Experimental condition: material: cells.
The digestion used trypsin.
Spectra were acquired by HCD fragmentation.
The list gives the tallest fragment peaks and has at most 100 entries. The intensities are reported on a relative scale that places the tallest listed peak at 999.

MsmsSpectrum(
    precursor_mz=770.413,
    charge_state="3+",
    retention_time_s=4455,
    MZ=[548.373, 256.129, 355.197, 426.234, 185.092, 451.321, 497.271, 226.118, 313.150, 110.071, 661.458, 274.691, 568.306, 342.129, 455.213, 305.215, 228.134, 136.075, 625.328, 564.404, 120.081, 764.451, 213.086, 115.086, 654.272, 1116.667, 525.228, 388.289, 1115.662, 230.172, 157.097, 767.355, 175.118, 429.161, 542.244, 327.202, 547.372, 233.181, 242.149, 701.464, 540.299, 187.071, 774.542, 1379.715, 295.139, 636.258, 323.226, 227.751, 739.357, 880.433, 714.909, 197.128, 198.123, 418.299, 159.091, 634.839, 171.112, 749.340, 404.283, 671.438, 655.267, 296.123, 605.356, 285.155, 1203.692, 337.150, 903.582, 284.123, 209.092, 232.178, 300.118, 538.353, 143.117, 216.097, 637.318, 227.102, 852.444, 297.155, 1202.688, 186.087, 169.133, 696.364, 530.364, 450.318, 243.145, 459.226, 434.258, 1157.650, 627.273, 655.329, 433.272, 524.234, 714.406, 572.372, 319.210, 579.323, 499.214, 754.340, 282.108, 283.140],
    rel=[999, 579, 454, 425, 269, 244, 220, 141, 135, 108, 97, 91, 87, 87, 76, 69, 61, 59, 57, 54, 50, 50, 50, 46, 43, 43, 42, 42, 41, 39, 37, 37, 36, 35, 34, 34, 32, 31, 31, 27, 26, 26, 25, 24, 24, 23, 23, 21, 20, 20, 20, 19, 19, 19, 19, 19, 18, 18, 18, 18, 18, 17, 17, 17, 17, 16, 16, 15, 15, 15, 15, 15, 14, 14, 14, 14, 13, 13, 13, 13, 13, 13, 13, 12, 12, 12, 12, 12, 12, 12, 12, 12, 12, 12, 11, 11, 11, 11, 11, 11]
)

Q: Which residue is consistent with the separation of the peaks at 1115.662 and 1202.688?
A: The gap equals 87.026 and corresponds to serine (S), which has a residue mass of 87.032.

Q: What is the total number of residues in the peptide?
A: Residues: 21.

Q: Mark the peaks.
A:
451.32 y1 +K[TMTpro]
548.37 y2 +P
274.69 y2++
661.46 y3 +L
774.54 y4 +L
903.58 y5 +E
1115.66 y7 +PD
1202.69 y8 +S
714.41 y10++ +PQ
185.09 b2 +[Acetyl]-AA
256.13 b3 +A
355.20 b4 +V
426.23 b5 +A
497.27 b6 +A
568.31 b7 +A
625.33 b8 +G
696.36 b9 +A
530.36 y2-H2O
157.10 a2
228.13 a3
327.20 a4
143.12 int AV-CO
171.11 int AV
186.09 int GAG
187.07 int GE
198.12 int PQ-CO
209.09 int EP-H2O
213.09 int PD
216.10 int QS
226.12 int PQ
227.10 int EP
242.15 int AAV
282.11 int SPD-H2O
284.12 int GEP
295.14 int PQS-H2O
300.12 int SPD
313.15 int PQS
342.13 int PDE
429.16 int SPDE
455.21 int PDEL
525.23 int PQSPD
654.27 int PQSPDE
305.22 intact tag
714.91 y10++ M+1
1116.67 y7 M+1
1203.69 y8 M+1

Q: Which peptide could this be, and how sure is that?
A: [Acetyl]-AAAVAAAGAGEPQSPDELLPK[TMTpro]
ID confidence: 99%

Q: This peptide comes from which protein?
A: Mitochondrial import receptor subunit TOM22 homolog (TOMM22, Q9NS69), residues 2 to 22.